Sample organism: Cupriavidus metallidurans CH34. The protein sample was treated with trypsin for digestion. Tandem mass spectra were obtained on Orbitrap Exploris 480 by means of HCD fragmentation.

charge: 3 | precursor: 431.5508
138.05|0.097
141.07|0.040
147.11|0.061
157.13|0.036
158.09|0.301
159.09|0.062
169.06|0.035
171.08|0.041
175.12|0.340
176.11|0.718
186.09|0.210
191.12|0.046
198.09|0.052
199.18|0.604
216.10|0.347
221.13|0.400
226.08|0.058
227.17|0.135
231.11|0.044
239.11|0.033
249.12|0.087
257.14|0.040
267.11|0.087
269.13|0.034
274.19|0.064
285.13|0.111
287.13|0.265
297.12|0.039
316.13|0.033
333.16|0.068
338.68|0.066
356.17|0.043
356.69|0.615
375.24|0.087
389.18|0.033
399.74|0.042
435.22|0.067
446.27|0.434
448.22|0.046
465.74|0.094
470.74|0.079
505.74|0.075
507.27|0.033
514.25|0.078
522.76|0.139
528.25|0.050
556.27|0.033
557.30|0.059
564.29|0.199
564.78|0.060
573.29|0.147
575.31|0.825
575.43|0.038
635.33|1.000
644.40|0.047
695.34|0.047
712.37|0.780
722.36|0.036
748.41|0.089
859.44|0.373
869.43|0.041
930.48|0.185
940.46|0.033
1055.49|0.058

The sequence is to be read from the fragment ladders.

The neutral mass calculated from the precursor m/z 431.5508 and charge 3+ is 1291.631 Da.

y series, C-terminal end first, starting from the mass of water plus a proton (19.018):
y1 175.12: +156.10 = R
y2 274.19: +99.07 = V
y3 375.24: +101.05 = T
y4 446.27: +71.03 = A
y5 575.31: +129.04 = E
y6 712.37: +137.06 = H
y7 859.44: +147.07 = F
y8 930.48: +71.04 = A
What is left from the last y ion to MH+: 362.16 = residues left unassigned

Sequence with mass gaps: [362.16]AFHEATVR.

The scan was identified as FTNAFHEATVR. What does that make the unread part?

- FTN: calculated 362.159, observed 362.16
Calculated mass 1291.631 Da; observed 1291.631 Da.

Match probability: 0.99
Explained peaks: y1 175.12 | y2 274.19 | y3 375.24 | y4 446.27 | y5 575.31 | y6 712.37 | y6^2+ 356.69 | y7 859.44 | y8 930.48 | y8^2+ 465.74 | y9^2+ 522.76 | y10^2+ 573.29 | b2 249.12 | y1-NH3 158.09 | y5-H2O 557.30 | y6-NH3 695.34 | y9-NH3^2+ 514.25 | y10-H2O^2+ 564.29 | y10-NH3^2+ 564.78 | b2-H2O 231.11 | a2 221.13 | int(NA) 186.09 | int(TN-H2O) 198.09 | int(TN) 216.10 | int(HE-CO) 239.11 | int(HE) 267.11 | int(TNA-H2O) 269.13 | int(FH) 285.13 | int(TNA) 287.13 | int(NAF) 333.16 | int(AFH) 356.17